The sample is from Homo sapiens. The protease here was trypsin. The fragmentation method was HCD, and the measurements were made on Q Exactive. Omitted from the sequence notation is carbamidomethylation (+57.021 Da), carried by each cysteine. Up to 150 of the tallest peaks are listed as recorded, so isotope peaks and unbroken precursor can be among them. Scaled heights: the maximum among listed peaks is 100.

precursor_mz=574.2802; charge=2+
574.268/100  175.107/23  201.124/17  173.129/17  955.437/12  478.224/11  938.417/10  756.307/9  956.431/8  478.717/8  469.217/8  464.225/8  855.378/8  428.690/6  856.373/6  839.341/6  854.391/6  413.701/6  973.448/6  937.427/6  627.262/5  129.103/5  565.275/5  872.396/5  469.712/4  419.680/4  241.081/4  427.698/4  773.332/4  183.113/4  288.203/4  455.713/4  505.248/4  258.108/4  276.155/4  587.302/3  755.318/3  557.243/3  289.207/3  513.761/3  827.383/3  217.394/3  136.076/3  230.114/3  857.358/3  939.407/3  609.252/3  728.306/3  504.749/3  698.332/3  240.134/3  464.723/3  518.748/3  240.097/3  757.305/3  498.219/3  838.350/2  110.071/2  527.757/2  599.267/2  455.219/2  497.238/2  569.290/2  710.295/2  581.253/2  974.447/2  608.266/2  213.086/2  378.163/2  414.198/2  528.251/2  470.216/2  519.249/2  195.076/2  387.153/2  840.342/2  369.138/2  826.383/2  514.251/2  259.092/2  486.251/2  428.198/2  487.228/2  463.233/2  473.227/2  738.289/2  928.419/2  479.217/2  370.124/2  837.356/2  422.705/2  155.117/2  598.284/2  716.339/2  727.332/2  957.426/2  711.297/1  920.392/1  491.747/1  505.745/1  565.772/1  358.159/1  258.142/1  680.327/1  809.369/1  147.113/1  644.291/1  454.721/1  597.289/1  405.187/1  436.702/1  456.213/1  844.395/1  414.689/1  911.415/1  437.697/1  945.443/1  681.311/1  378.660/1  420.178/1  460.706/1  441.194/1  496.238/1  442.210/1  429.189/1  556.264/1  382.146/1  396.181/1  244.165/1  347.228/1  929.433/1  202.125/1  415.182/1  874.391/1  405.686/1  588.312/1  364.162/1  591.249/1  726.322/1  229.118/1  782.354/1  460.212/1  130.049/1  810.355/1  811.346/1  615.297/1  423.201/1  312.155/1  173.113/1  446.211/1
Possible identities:
  QEEKEEVTVG, probability 99%
Modified residues: none; Calculated monoisotopic mass: 1146.5404 Da; Error: +4.7 ppm; Explained intensity: 37%; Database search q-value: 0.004; Protein: Stimulator of interferon genes protein (STING1, Q86WV6); Residues the ladder does not order: Q1-E2, K4-E5, V9-G10
What each peak is:
173.129,int VT-CO
175.107,y2
183.113,int VT-H2O
201.124,int VT
202.125,int VT M+1
229.118,int EV
230.114,a2
240.097,b2-H2O
241.081,b2-NH3
258.108,b2
258.142,y3-H2O
259.092,int EE
276.155,y3
358.159,int EEV
369.138,b3-H2O
370.124,b3-NH3
378.163,b6-H2O++
378.660,b6-NH3++
387.153,b3
427.698,b7-H2O++
428.198,b7-H2O++ M+1
436.702,b7++
478.224,b8-H2O++
478.717,b8-NH3++
479.217,b8-NH3++ M+1
486.251,y5-H2O
487.228,b8++
497.238,b4-H2O
498.219,b4-NH3
527.757,b9-H2O++
528.251,b9-NH3++
565.275,prec-H2O++
565.772,prec-H2O++ M+1
615.297,y6-H2O
627.262,b5-NH3
644.291,b5
755.318,b6-H2O
756.307,b6-NH3
757.305,b6-NH3 M+1
773.332,b6
854.391,b7-H2O
855.378,b7-NH3
872.396,b7
955.437,b8-H2O
973.448,b8
974.447,b8 M+1